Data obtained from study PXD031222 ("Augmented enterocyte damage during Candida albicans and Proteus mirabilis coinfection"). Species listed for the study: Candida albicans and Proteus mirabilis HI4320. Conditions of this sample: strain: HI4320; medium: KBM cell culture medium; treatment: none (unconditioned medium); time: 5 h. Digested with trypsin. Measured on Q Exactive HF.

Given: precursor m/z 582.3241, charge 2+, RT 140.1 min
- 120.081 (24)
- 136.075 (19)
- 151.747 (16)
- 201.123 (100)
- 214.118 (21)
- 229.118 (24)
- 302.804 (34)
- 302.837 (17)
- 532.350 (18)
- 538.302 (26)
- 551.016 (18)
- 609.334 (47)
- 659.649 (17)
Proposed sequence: DIVNLASYIR (0.90)
Mods: none | Elemental formula: C52H86N14O16 | Precursor mass error: -0.8 ppm | Matched intensity: 62% | Protein: UDP-N-acetylenolpyruvoylglucosamine reductase (murB, B4F1H7) | Residues: 304-313 | Organism: Proteus mirabilis
Marked peaks: 538.302 [y4], 609.334 [y5], 229.118 [b2], 201.123 [a2], 214.118 [VN internal], 136.075 [imm. Y]